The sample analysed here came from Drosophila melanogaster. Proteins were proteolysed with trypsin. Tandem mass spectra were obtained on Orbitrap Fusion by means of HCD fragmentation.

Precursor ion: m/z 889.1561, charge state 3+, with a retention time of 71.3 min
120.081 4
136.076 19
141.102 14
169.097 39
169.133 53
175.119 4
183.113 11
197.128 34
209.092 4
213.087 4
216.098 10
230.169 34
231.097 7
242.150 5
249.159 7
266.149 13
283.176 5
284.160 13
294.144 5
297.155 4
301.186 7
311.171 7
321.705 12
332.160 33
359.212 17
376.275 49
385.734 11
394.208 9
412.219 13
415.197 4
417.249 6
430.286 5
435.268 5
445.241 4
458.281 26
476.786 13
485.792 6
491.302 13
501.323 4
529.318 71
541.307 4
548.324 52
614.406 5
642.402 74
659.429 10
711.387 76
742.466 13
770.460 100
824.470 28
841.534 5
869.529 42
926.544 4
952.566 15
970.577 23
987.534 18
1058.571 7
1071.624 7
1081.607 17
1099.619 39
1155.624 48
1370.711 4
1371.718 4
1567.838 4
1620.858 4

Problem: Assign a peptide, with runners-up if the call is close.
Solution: [+229.1629]-EVALQVTEPVSQPAYIYGDK[+229.1629] 99%

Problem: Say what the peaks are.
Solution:
770.460,b5
711.387,y4
642.402,b4
529.318,b3
169.133,internal PV-CO
548.324,y3
376.275,y1
1155.624,y8
869.529,b6
1099.619,b8
169.097,internal PA
230.169,intact tag
197.128,internal PV
332.160,internal PAY
824.470,y5
458.281,b2
970.577,b7
136.076,imm(Y)
987.534,y6
359.212,b1
1081.607,b8-H2O
952.566,b7-H2O
141.102,internal PA-CO
266.149,y3-NH3++
742.466,a5
284.160,internal PVS
412.219,internal PVSQ
491.302,y2
216.098,internal SQ
1058.571,y7
1071.624,a8
231.097,internal TE
614.406,a4
242.150,internal LQ
841.534,a6
430.286,a2
1371.718,y10 13C
445.241,internal PAYI
213.087,internal TE-H2O
1370.711,y10
501.323,a3
297.155,internal QPA

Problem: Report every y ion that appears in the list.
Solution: y1, y2, y3, y4, y5, y6, y7, y8 and y10.

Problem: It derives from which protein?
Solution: Papilin (Ppn, Q868Z9), residues 2605 to 2624.